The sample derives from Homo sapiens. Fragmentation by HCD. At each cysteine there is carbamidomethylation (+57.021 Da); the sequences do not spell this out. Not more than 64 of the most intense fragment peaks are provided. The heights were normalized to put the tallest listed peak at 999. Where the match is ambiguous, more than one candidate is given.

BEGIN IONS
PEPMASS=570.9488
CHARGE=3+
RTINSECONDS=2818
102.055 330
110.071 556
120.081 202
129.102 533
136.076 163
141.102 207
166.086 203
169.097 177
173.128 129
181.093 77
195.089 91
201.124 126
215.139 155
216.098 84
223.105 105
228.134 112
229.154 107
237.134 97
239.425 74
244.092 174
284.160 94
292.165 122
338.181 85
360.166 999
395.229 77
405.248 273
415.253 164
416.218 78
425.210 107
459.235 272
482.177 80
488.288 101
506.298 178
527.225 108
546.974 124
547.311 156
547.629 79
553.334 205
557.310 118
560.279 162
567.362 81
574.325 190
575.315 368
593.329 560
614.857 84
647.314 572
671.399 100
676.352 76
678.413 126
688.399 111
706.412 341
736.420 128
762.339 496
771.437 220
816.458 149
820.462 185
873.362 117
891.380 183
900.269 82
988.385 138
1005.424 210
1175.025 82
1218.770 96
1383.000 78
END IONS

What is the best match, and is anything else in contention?
1. KYITSLNEDSTVHGF	99%

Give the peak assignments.
- E immonium, 102.06
- H immonium, 110.07
- F immonium, 120.08
- Y immonium, 136.08
- y(1), 166.09
- SL-CO internal, 173.13
- HG internal, 195.09
- SL internal, 201.12
- IT internal, 215.14
- NE-CO internal, 216.10
- y(2), 223.11
- LN internal, 228.13
- VH internal, 237.13
- NE internal, 244.09
- b(2), 292.17
- TVH internal, 338.18
- y(3), 360.17
- b(3), 405.25
- ITSL internal, 415.25
- STVH internal, 425.21
- y(4), 459.24
- b(4)-H2O, 488.29
- b(4), 506.30
- y(5), 560.28
- b(5)-H2O, 575.32
- b(5), 593.33
- y(6), 647.31
- a(6), 678.41
- b(6)-H2O, 688.40
- b(6), 706.41
- y(7), 762.34
- b(7), 820.46
- y(8), 891.38
- y(9), 1005.42

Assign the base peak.
mz=360.166; ion=y(3); description=the last 3 residues (HGF), charge 1+